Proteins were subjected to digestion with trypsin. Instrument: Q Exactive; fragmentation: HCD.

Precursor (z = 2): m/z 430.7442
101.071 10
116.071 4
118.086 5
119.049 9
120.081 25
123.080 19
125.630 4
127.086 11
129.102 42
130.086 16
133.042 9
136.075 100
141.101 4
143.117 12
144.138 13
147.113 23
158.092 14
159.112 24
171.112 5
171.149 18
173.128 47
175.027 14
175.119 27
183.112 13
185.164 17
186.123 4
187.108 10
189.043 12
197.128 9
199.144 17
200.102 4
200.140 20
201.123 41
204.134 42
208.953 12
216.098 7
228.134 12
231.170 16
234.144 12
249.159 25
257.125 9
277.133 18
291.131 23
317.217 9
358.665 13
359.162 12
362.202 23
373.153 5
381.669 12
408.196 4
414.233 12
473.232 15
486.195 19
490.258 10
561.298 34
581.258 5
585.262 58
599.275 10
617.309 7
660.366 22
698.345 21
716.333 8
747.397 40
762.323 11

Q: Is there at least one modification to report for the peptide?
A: Nope.

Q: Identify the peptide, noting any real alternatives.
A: ISVAQGASK
Estimated confidence: very high

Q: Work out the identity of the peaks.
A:
173.128 → a2
129.102 → y1-H2O
201.123 → b2
747.397 → y8
561.298 → y6
362.202 → y4
147.113 → y1
660.366 → y7
130.086 → y1-NH3
473.232 → y5-NH3
183.112 → b2-H2O
234.144 → y2
101.071 → immonium Q
490.258 → y5
257.125 → int AQG
216.098 → int GAS

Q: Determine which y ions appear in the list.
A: y1, y2, y4, y5, y6, y7 and y8.